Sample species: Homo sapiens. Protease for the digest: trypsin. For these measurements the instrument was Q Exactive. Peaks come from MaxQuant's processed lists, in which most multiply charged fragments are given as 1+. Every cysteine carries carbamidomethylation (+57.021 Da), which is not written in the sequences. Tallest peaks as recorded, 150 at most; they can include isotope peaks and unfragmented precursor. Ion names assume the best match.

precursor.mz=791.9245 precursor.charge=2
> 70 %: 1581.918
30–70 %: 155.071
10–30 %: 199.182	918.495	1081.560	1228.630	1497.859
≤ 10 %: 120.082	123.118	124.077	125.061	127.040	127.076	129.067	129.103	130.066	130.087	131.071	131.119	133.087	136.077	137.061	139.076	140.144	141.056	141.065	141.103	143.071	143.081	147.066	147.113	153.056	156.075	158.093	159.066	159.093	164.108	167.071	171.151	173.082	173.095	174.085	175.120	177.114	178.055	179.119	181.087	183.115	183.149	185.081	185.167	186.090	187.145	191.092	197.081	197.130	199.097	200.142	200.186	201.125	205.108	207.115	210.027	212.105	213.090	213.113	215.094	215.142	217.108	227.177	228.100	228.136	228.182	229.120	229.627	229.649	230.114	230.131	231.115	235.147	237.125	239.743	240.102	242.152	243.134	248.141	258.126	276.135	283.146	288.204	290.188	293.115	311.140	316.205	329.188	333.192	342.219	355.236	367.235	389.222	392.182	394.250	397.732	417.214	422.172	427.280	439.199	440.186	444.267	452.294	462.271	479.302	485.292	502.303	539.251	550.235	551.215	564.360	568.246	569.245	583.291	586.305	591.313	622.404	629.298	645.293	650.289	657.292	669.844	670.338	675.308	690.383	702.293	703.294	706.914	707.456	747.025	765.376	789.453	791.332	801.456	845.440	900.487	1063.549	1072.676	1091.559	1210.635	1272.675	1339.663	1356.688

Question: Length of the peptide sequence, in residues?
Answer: 13 residues in total.

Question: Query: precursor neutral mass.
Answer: 1581.834 Da, found by subtracting 1.00728 from the m/z and multiplying the difference by 2.

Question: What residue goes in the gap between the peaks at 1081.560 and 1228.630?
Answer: gap=147.070; residue=phenylalanine (F); residue mass=147.068

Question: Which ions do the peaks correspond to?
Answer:
y10: 1228.630
y9: 1081.560
a2: 199.182
y8: 918.495
y6: 690.383
y7: 789.453
immonium Y: 136.077
y11: 1356.688
y1: 175.120
y11-NH3: 1339.663
y5: 591.313
y4: 462.271
b2: 227.177
b3: 355.236
immonium F: 120.082
b4: 502.303
y11-H2O++: 669.844
y8-H2O: 900.487
int(FYE-H2O): 422.172
a2 iso1: 200.186
int(FYEV): 539.251
y2: 288.204
int(IQF): 389.222
int(FYE): 440.186
int(QFY): 439.199
y9-H2O: 1063.549
int(YEV): 392.182
y1-NH3: 158.093
int(QFYE): 568.246
b2 iso1: 228.182

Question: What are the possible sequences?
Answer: LIQFYEVVESSLR
ID confidence: confident, 99%